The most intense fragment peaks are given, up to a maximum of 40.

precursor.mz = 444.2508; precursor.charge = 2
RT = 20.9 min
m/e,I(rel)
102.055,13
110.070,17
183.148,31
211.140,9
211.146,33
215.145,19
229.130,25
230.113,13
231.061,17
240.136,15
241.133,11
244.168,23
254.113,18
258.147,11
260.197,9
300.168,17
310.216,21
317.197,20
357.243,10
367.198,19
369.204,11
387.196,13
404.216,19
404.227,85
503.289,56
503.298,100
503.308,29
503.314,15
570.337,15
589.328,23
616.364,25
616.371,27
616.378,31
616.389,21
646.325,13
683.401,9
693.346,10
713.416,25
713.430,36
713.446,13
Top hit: SSPLVSAAR
Reliability: confident, 99%
Other possibilities: none
Monoisotopic mass: 886.4872 Da | Backbone bonds with an ion: 5 of 8 | Measured neutral mass: 886.487 Da
Peak assignments: 229.130 -> y2-NH3+; 230.113 -> SAA internal; 240.136 -> VSA-H2O internal; 254.113 -> b3-H2O+; 258.147 -> VSA internal; 300.168 -> y3-NH3+; 310.216 -> PLV internal; 317.197 -> y3+; 367.198 -> b4-H2O+; 387.196 -> y4-NH3+; 404.227 -> y4+; 503.298 -> y5+; 616.378 -> y6+; 713.430 -> y7+

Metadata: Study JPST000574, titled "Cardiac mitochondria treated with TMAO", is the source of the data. The origin of the sample is Mus musculus. Sample conditions: run type: fraction series; material: cardiac mitochondria; extract: SDS-PAGE in-gel tryptic digest. The peptides result from digestion with trypsin. Tandem mass spectra were obtained on TripleTOF 5600.